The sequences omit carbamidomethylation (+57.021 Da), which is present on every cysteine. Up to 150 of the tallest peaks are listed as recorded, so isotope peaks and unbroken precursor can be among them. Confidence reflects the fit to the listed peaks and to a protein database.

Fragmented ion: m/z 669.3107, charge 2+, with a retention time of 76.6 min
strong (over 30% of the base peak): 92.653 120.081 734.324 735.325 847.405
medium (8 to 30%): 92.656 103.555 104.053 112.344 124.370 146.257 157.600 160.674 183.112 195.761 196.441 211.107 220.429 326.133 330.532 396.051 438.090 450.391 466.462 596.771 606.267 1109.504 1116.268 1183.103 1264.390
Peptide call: EVDFIGAAEACR (prob. 0.90)
Molecular formula: C56H88N16O20S; Calculated mass: 1336.6082 Da; Error: -1.0 ppm; Matched intensity: 43%; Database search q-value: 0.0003; From protein: Leukocyte elastase inhibitor (SERPINB1, A0A671VW89); Taxon: Sparus aurata; Neutral mass: 1336.607 Da
Identified fragments: 120.081 (imm. F), 211.107 (b2-H2O), 326.133 (b3-H2O), 606.267 (y5), 734.324 (y7), 735.325 (y7 M+1), 847.405 (y8), 1109.504 (y10)

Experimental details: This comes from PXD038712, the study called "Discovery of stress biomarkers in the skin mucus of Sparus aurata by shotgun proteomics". The biological source of the sample is Sparus aurata. The sample: material: skin mucus; treatment: hypoxia. Digested with trypsin. The spectra were recorded on Q Exactive.